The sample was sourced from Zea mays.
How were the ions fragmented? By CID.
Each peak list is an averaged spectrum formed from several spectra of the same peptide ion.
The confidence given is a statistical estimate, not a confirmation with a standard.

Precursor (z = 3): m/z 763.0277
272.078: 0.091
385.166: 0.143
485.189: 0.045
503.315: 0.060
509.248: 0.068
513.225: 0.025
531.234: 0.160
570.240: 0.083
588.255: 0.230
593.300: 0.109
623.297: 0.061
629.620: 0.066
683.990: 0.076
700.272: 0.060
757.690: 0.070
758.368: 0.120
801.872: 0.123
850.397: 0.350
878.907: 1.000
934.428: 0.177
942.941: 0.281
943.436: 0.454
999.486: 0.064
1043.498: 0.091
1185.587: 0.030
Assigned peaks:
272.078: b3-H2O
385.166: b4-H2O
503.315: y4
509.248: y8 2+
513.225: b5-H2O
531.234: b5
570.240: b6-H2O
588.255: b6
593.300: y10 2+
758.368: y14 2+
801.872: y15 2+
850.397: y16 2+
878.907: y17 2+
934.428: y18-NH3 2+
942.941: y18 2+
943.436: y18 2+ 13C
999.486: y19 2+
1185.587: y10
Best hit: DSSLQGPSGADSPAQEQEDLKK (90%)
Theoretical neutral mass: 2286.0612 Da | Order taken from the database: D1-S3, G9-S12, P13-A14, Q15-E18, D19-K22